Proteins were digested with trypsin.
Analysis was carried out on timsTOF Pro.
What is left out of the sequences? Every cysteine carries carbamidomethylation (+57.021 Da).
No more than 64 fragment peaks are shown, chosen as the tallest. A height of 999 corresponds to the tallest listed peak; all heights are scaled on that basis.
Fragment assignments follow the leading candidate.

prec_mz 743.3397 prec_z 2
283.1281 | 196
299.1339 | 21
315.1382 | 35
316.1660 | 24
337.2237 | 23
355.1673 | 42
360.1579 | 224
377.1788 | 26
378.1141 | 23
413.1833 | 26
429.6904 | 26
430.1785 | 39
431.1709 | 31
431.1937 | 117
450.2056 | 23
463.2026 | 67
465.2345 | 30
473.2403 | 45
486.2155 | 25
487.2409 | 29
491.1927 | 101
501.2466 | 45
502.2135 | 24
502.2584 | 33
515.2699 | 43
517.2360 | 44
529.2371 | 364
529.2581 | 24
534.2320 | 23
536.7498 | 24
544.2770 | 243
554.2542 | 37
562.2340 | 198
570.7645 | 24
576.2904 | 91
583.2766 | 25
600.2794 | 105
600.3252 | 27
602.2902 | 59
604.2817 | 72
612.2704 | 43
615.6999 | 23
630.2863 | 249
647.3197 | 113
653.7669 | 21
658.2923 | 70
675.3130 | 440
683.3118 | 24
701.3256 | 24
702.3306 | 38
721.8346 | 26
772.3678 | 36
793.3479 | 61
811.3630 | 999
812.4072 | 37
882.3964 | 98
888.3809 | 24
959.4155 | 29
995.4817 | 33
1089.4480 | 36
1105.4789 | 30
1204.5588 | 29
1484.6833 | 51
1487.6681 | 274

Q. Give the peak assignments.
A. 283.1281 is y2, 299.1339 is int. PGGS, 316.1660 is int. MLA, 360.1579 is b3, 378.1141 is int. MDM, 431.1937 is int. DMLA, 463.2026 is a4, 491.1927 is b4, 576.2904 is a5, 604.2817 is b5, 647.3197 is a6, 675.3130 is b6, 772.3678 is b7, 793.3479 is y8-H2O, 811.3630 is y8, 882.3964 is y9, 995.4817 is y10

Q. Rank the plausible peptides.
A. LMDMLAPGGSMVTY (very strong, 99%)